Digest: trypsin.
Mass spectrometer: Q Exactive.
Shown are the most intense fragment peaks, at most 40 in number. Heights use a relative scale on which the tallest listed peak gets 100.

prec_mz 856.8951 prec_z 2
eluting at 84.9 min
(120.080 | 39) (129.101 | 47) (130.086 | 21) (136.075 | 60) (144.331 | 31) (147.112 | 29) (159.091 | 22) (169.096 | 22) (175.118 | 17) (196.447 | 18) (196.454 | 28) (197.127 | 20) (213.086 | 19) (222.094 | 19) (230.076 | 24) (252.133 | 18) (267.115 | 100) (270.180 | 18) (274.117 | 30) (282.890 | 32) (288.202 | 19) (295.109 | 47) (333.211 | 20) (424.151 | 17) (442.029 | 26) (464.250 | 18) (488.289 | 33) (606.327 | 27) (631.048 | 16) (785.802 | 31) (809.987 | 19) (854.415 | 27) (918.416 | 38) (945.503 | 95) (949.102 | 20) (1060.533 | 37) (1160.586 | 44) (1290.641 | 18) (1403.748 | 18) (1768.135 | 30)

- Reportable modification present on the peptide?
  No modifications to list.

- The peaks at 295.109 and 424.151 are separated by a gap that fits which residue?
  The spacing of 129.042 matches glutamate (E), whose residue mass is 129.043.

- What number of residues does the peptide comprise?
  15 residues in total.

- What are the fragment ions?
  129.101 [y1-H2O], 130.086 [y1-NH3], 136.075 [imm Y], 147.112 [y1], 267.115 [a2], 295.109 [b2], 333.211 [y3], 424.151 [b3], 464.250 [y4], 606.327 [y6], 945.503 [y9], 1060.533 [y10]

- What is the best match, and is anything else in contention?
  - MYETQDPEIAAMSVK [high]

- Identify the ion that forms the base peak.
  The peak at m/z 267.115 is assigned to a2, which represents the first 2 residues (MY), charge 1+, minus CO.

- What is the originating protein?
  Protein C10 (C12orf57, A0A671XPB2), residues 127 to 141.